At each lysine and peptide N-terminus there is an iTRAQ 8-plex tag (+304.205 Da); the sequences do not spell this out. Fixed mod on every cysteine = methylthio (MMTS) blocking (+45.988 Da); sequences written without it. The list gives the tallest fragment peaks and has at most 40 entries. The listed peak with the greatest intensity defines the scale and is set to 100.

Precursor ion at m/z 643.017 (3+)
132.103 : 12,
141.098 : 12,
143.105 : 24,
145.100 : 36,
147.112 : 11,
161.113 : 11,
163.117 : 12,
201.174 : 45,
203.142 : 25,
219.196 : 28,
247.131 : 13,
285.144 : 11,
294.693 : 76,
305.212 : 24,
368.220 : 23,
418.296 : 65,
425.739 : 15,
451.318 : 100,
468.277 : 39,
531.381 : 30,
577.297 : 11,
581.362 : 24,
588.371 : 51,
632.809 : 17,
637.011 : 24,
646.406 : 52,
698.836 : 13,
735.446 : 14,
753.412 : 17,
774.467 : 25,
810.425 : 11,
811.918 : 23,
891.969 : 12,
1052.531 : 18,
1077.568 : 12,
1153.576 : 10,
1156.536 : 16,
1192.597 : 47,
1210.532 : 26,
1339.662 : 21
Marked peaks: 294.693 -> y2^2; 305.212 -> tag ion; 418.296 -> b1; 425.739 -> y4^2; 451.318 -> y1; 531.381 -> b2; 577.297 -> y7^2; 588.371 -> y2; 632.809 -> y8-NH3^2; 637.011 -> precursor-H2O^3; 646.406 -> b3; 698.836 -> y9^2; 735.446 -> y3; 774.467 -> b4; 1052.531 -> y6; 1077.568 -> b7; 1153.576 -> y7; 1192.597 -> b8; 1339.662 -> b9
Interpretation: LLDQTSDDFHK
Reliability: 0.99
Elemental formula: C71[13C]14H135N21[15N]2O27; Calculated mass: 1926.0308 Da; Intensity explained: 59%; Cleavages seen: 9 of 10; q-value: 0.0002; Observed mass: 1926.029 Da; Order not shown by the fragments: S6-D7

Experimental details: The study covers Lupinus albus and Lupinus mutabilis. Sample details: material: embryonic axes; time: 96 h in vitro culture; medium: Heller medium. Digestion enzyme: trypsin. MS instrument: Q Exactive.